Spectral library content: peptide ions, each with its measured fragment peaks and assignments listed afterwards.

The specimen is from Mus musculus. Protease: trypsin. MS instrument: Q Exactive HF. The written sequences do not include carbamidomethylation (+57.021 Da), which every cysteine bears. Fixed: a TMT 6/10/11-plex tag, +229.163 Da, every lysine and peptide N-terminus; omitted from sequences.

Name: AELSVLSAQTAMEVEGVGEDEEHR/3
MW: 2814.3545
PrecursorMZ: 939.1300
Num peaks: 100
101.0716 22 imm Q
102.0556 10 imm E
104.0535 8 imm M
110.0719 53 imm H
115.0870 5
116.0711 5
120.0813 37
133.0434 6
136.0760 21
138.0551 7
141.1025 7
155.0818 10
156.0771 11
158.0926 9 y1-NH3
159.0767 15 internal SA
169.0975 10
173.1500 6
175.1193 57 y1
176.1600 6
183.1132 12 internal LS-H2O
185.0922 7
186.0875 6
187.0715 9 internal EG
188.1601 7
195.0769 7
200.1031 8 internal AQ
201.1239 11 internal LS
203.0852 6 internal AM
209.1181 8
212.1036 25 internal QT-H2O
213.0876 11
226.1192 10
229.1192 8 internal EV
230.1132 7 internal QT
230.1706 92 tag ion
235.1194 8
240.0981 6
240.1350 7
241.0825 6
253.1302 5
258.1089 5
261.0909 12 internal ME
273.2131 5 a1
282.1817 6
283.1410 18 internal AQT-H2O
287.1352 7 internal SAQ
287.1920 6
297.1565 6
301.1512 6 internal AQT
301.2079 8 b1
310.1400 5
312.1782 37 y2
345.1978 5
356.2163 13
365.2213 7
370.1728 11
376.2764 31
421.7634 12
423.7375 7
430.2509 17 b2
441.2195 8 y3
456.2741 24
457.3002 8
465.2794 13
491.7937 12
543.3353 22 b3
570.2640 32 y4
602.3738 11 a4
604.3667 13
606.3469 24
612.3563 25 b4-H2O
615.3525 8
630.3679 65 b4
661.3900 7
685.2911 14 y5
691.3951 6
701.4411 19 a5
711.4257 25 b5-H2O
728.4362 5
729.4362 100 b5
789.4458 9
842.5209 67 b6
846.4680 7
866.9856 5
867.4858 8
871.3561 41 y7
911.5426 30 b7-H2O
917.5037 6
929.5530 39 b7
970.4252 9 y8
974.5258 6
982.5804 28 b8-H2O
1000.5909 18 b8
1027.4463 42 y9
1128.6477 11 b9
1138.4728 7 y10-H2O
1156.4883 24 y10
1255.5608 17 y11
1384.5991 11 y12
1515.6385 9 y13
Confidence: 99%

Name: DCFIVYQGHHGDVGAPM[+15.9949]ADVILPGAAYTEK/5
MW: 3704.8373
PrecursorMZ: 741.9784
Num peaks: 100
110.0719 39 imm H
119.0496 8
120.0813 16 imm F
136.0760 80 imm Y
153.1025 5
155.0818 41 internal PG
175.1194 6
181.0976 8
192.1024 5
198.1242 8
207.1137 6
226.1191 52 internal GAP
230.1707 28 tag ion
237.1239 5
245.0959 28 internal PM[+15.9949]
269.1612 12
286.1401 5 internal ADV
297.1565 22 internal PGAA
299.0619 5
310.1151 4 internal HGD
316.1331 11 internal APM[+15.9949]
334.1075 5 internal M[+15.9949]AD
339.7293 12
345.1978 8 b1
367.1620 17
376.2764 67 y1
428.3078 10
431.1604 64 internal PM[+15.9949]AD
432.2261 6
437.2447 5
451.2689 7
466.2009 5
487.3076 7 y2-H2O
502.2344 7
505.2312 9 b2
505.3192 60 y2
524.2883 7 y8-H2O++
530.2299 9 internal PM[+15.9949]ADV
533.2939 7 y8++
537.2423 7
541.3922 25
558.3045 4
558.8073 9
588.3578 4 y3-H2O
605.6227 11 b14+++
606.3675 84 y3
624.3005 5 a3
629.3013 8 b15+++
629.6360 13 b15+++ isotope
636.3502 5
636.8517 11
643.3122 6 internal PM[+15.9949]ADVI
652.2973 21 b3
661.3359 5
671.8694 4
672.3701 12
675.3286 6 b9++
678.4515 5
688.3951 14
710.6638 7 b17+++
729.8639 7
743.8607 13 b10++
751.3519 5
751.4212 8 y4-H2O
756.3971 5
765.3824 25 b4
768.3713 5
769.4324 30 y4
772.3731 7 b11++
772.6873 8 b19+++
772.8748 7 b11++ isotope
773.0202 16 b19+++ isotope
781.3867 4
820.8784 4 b12-H2O++
822.4560 5 y5-H2O
829.8850 38 b12++
840.4683 12 y5
852.9569 5
853.4535 7 y14-H2O++
864.4517 25 b5
865.9247 6
879.4180 17 b13++
898.9241 6 b14-H2O++
907.9297 47 b14++
929.4510 21
934.4440 8 b15-H2O++
940.4153 6
942.9483 5
943.4484 100 b15++
968.5241 6 y7
1022.4453 5
1027.5135 9 b6
1047.5709 6 y8-H2O
1065.5851 16 y8
1126.5244 12
1155.5748 9 b7
1158.5269 8 b19++
1183.5157 5
1212.5948 11 b8
1349.6562 9 b9
Confidence: 99%

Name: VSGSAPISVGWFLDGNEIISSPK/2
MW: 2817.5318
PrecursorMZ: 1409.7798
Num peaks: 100
120.0813 6 imm F
159.0920 11 imm W
172.0721 2 internal GN
173.1500 4
175.1567 2
176.1600 4
183.1495 8 internal PI-CO
186.1533 4
188.1600 6
201.1238 2 internal IS
211.1446 4 internal PI
216.1141 2 internal GW-CO
229.1666 2
230.1707 89 tag ion
233.1652 2
244.0932 2 internal NE
244.1084 6 internal GW
280.1661 7 internal PIS-H2O
287.0998 2 internal DGN
298.1764 7 internal PIS
301.1149 5 internal GNE
301.2442 20 a1
313.2444 2
316.2014 2
318.2137 2
319.2106 2
329.2391 26 b1
343.2546 2
351.2035 2
357.1772 2 internal NEI
369.1768 2
376.1879 2 internal FLD
376.2765 27 y1
379.2346 3
382.1741 2
386.2606 2
388.2766 3 a2
391.1767 5 internal GWF
397.2452 2 internal PISV
400.1837 2 internal LDGN
402.2153 2
414.1984 2 internal GNEI
416.1418 5 internal DGNE
416.2715 15 b2
430.2102 2 internal SVGW
445.2979 2 a3
454.2676 2 internal PISVG
455.3181 2 y2-H2O
466.2308 2
471.8237 2
472.3264 4
473.2934 14 b3
473.3291 100 y2
484.2025 2
512.1971 2
529.2260 4
530.3135 2
532.3306 20 a4
542.3140 7 b4-H2O
542.3525 2 y3-H2O
559.2675 2
559.3253 2
560.3245 54 b4
560.3638 15 y3
585.3562 3
597.2919 2
601.3532 2
603.3680 30 a5
611.3727 2
612.3522 3
613.3522 9 b5-H2O
629.3839 3 y4-H2O
630.3615 2 y4-NH3
631.3627 68 b5
647.3942 36 y4
676.2961 2
712.4581 5
728.4156 11 b6
742.4651 2 y5-H2O
760.4794 16 y5
808.4803 2
813.5059 12 a7
841.5003 20 b7
873.5634 6 y6
884.5395 2
896.5439 2
900.5386 5 a8
910.5229 10 b8-H2O
928.5331 22 b8
999.6103 4 a9
1002.6066 4 y7
1009.5914 6 b9-H2O
1027.6013 7 b9
1084.6230 14 b10
1173.6700 7 y9
1242.7057 4 a11
1270.7042 4 b11
1288.7001 2 y10
1417.7732 2 b12
1646.8779 2
Confidence: 99%

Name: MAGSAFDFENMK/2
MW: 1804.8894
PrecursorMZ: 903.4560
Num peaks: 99
100.0975 1
100.1039 1
101.0716 1
102.0556 1 imm E
110.0719 6
115.0872 1
120.0812 10 imm F
136.0760 6
138.0553 6
143.0818 1
155.0820 1
158.0927 2
158.1364 1
159.0768 1 internal SA
168.0659 2
169.1340 1
171.0768 2
173.1498 5
175.1192 6
175.1566 3
176.1601 5
185.0925 2
186.1532 5
188.1600 9
198.0880 1 internal AGS-H2O
201.1234 1
204.0873 1
213.0874 1
216.0985 1 internal AGS
229.1666 4
230.1705 100 tag ion
235.1078 2 internal FD-CO
244.0934 1 internal EN
248.1812 2
263.1029 2 internal FD
273.2126 2
277.1187 1 internal FE
288.2032 1
291.1664 1
301.2078 2
301.2441 2
313.2437 1
315.2598 2
329.2386 2
331.2545 1
333.2160 13 a1
334.1396 1 internal AFD
343.2538 2
361.2112 21 b1
365.2388 2
375.2728 1
376.2762 26 y1
391.1623 2 internal FEN
393.2339 3
404.2532 5 a2
432.2487 11 b2
444.2682 1
454.2280 1
454.7297 1
463.2349 1
475.3447 2
489.2702 7 b3
505.3189 3
507.3173 9 y2
533.2642 1
541.3028 2
546.2916 1
548.3081 7 a4
558.2914 2 b4-H2O
572.3259 1
576.3027 15 b4
604.3319 2 y3-NH3
612.3438 2
618.4033 1
619.3464 5 a5
621.3602 9 y3
629.3295 1 b5-H2O
647.3403 12 b5
685.4083 1
750.4039 4 y4
766.4125 2 a6
774.3844 1
794.4082 5 b6
804.4514 1
897.4714 10 y5
908.4363 1
909.4360 24 b7
1012.4990 4 y6
1028.5095 2 a8
1056.4989 3 b8
1157.5499 1 a9
1159.5634 2 y7
1185.5460 4 b9
1299.5862 3 b10
1374.6526 1 y10
1445.6902 1 y11
1647.7781 1
1648.7693 2
1651.7924 2
Confidence: 99%

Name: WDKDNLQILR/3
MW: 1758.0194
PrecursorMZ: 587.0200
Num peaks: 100
101.0717 8 imm Q
102.0556 12
110.0720 16
112.0875 4 imm R-NH3
116.0711 6
120.0812 15
136.0762 5
143.1181 7
155.1183 7
155.1255 3
156.1136 4
158.0930 9 y1-NH3
158.1366 2
159.0921 4 imm W
173.0923 2
173.1291 2
173.1499 7
175.1193 46 y1
175.1563 2
176.1604 8
186.1532 5
187.0718 4
188.1599 8
201.0874 4
227.1023 2
229.1185 5
229.1669 2
230.0774 4
230.1707 100 tag ion
238.1553 2
248.0592 5
248.1813 2
266.1504 10
271.1774 4 y2-NH3
284.1610 10
288.2034 4 y2
313.2447 2
330.1287 7
330.2701 4
343.2549 4
349.2445 5
376.2764 50
377.2402 8
381.1785 2
386.2613 2
399.1873 12
416.2507 5 b1
420.7548 4
429.3381 4
443.2822 4
444.7702 2 b3++
447.3135 16
448.2773 7
452.2152 2
457.2988 3
457.3348 11
465.3032 6
470.2265 12
473.2932 4
473.3296 11
489.3609 14
502.2850 19 b4++
524.3351 2
529.3489 2 y4
531.2787 10 b2
544.3315 7
545.3054 2
559.3071 28 b5++
561.3571 26
572.3245 4
576.3942 4
599.2693 9
600.3920 5
601.8515 12
614.8853 7 y8++
615.8479 10 b6++
624.3612 7
642.4292 4 y5
660.4263 5
665.8806 9
669.3789 5
679.8771 14 b7++
691.4114 4
728.3123 11
731.4648 4
756.4745 20 y6
799.3490 6
800.9564 4
801.4549 13
801.8801 3
846.4363 4
871.5013 2 y7
1070.6252 2
1071.6338 5
1426.7465 4
1428.7721 2
1442.7655 6
1444.7690 5
1448.7932 4
1450.7882 4
Confidence: 90%

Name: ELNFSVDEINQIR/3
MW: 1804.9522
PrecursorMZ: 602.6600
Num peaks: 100
101.0716 11 imm Q
102.0556 11 imm E
103.0550 6
104.0534 7
110.0719 9
120.0813 100 imm F
132.0813 5
133.0435 5
136.0760 24
158.0928 10 y1-NH3
159.0921 50
159.1133 10 internal SV-CO
169.0975 5 internal SV-H2O
170.0604 7
175.1194 33 y1
176.1599 5
181.0611 6
185.0560 4
187.0866 7
187.1079 6 internal SV
197.1292 6
213.6500 5
215.1030 5 internal VD
217.0829 8 internal DE-CO
217.0976 8
217.1342 8
226.0827 5
228.1347 5 internal LN
230.1707 64 tag ion
242.1505 5 internal QI
243.1093 16 internal NQ
245.0776 19 internal DE
271.1771 7 y2-NH3
288.2033 11 y2
294.1454 4
298.1199 9
315.2604 5
329.2396 6
331.2186 21 a1
335.1743 7
339.1669 6
343.2545 11
356.1935 10 internal INQ
359.2135 52 b1
376.2764 41
393.2051 7
401.7192 5
416.2625 9 y3
430.2869 8
432.2670 7
444.3034 9 a2
445.2618 5
447.3141 18
454.2872 6 b2-H2O
461.2924 5
472.2979 40 b2
473.3301 4
477.3247 5
488.2838 5
489.2880 43
501.3241 8
513.2798 8 y4-NH3
518.3524 7
530.3063 32 y4
534.3459 11
557.3526 7
558.3478 15 a3
574.3776 19
585.3383 6
586.3417 100 b3
592.3514 5
604.3162 9
626.3691 7 y5-NH3
628.3718 7
643.3898 26 y5
648.3948 8
661.3361 8
677.3668 6
687.3519 13
694.3763 5
705.3604 15
705.4160 42
733.4101 24 b4
748.4066 9
754.4232 7 y6-H2O
758.3901 6
759.4042 7
772.4335 23 y6
775.4199 6
776.4003 26
792.4590 11
802.4312 22 b5-H2O
820.4428 17 b5
840.4841 6
841.4874 7
868.4819 7
869.4822 9
887.4602 35 y7
986.5314 8 y8
1034.5400 8 b7
Confidence: 99%